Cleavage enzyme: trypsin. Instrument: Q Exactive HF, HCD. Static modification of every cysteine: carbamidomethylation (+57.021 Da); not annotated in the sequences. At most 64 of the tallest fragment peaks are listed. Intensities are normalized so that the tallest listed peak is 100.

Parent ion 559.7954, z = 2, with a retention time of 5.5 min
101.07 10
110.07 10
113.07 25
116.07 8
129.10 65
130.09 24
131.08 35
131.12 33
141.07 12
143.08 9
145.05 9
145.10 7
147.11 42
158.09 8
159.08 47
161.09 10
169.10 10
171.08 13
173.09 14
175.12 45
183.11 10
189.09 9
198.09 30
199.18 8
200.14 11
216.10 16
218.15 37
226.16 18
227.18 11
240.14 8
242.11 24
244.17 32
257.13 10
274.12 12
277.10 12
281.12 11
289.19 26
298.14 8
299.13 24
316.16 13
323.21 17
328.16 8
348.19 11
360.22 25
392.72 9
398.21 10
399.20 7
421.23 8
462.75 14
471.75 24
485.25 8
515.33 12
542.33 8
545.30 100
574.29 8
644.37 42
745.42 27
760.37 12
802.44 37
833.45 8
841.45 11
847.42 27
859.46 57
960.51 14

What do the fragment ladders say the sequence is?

A precursor at m/z 559.7954 with charge 2+ means a neutral mass of 1117.576 Da.

y-ion ladder, read starting at the C-terminus, from H2O plus a proton (19.018):
y1 147.11: +128.09 = K
y2 218.15: +71.04 = A
y3 289.19: +71.04 = A
y4 360.22: +71.03 = A
y6 545.30: +185.08 = a gap that could be A + N, or G + Q
y7 644.37: +99.07 = V
y8 745.42: +101.05 = T
y9 802.44: +57.02 = G
y10 859.46: +57.02 = G
y11 960.51: +101.05 = T
Subtracting the last y ion from MH+: 158.07 = a gap that could be A + S, or G + T

Together the steps give [158.07]TGGTV[185.08]AAAK, with each open stretch written as its mass.

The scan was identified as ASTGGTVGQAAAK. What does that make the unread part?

158.07 Da is AS, whose residues add up to 158.069.
185.08 Da is GQ, whose residues add up to 185.080.
Calculated mass 1117.573 Da; observed 1117.576 Da.

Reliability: 99%
Interpreted peaks:
- y6, 545.30
- y1-H2O, 129.10
- y10, 859.46
- b2, 159.08
- y7, 644.37
- y1, 147.11
- y9, 802.44
- y2, 218.15
- a2, 131.08
- internal-TGG-H2O, 198.09
- y8, 745.42
- y3, 289.19
- y4, 360.22
- y11-H2O(2+), 471.75
- y1-NH3, 130.09
- b3-H2O, 242.11
- b4-H2O, 299.13
- internal-TGG, 216.10
- y11, 960.51
- internal-ST-H2O, 171.08
- b2-H2O, 141.07
- y10-H2O, 841.45
- y2-H2O, 200.14
- internal-ST-CO, 161.09
- internal-GQA, 257.13
- imm Q, 101.07
- y9-H2O(2+), 392.72
- internal-AA, 143.08
- internal-ST, 189.09
- y10-H2O(2+), 421.23
- internal-GQAA, 328.16